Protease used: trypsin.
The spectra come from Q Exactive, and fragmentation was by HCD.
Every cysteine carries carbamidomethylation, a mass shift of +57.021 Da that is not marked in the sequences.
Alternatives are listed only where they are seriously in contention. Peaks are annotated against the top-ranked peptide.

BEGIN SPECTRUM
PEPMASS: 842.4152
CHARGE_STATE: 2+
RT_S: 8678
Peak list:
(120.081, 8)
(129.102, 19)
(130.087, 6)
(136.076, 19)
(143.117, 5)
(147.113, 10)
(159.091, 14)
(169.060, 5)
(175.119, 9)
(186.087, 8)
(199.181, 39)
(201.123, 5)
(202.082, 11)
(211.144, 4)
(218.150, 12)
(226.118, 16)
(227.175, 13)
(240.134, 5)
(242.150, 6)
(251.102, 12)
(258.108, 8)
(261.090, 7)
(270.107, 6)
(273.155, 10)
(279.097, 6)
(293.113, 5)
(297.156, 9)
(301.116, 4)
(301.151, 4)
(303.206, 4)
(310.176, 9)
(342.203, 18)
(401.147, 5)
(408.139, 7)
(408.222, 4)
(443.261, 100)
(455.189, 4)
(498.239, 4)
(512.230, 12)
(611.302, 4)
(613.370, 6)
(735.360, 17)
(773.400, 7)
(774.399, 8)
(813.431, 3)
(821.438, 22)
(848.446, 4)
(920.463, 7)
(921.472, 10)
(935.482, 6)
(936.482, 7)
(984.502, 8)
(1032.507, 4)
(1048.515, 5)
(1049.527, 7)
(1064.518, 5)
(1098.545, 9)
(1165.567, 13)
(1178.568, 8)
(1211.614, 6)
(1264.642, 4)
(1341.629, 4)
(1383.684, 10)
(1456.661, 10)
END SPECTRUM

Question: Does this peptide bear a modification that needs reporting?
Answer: None.

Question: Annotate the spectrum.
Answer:
147.11 y1 +K
310.18 y2 +Y
512.23 y4 +SD
611.30 y5 +V
821.44 y7 +PL
984.50 y8 +Y
1098.55 y9 +N
1383.68 y12 +GDL
202.08 b3 +SGG
301.15 b4 +V
129.10 y1-H2O
130.09 y1-NH3
455.19 b6-H2O
273.16 a4
136.08 immonium Y

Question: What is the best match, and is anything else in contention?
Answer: SGGVGDLNYPLVSDYK - high, 99%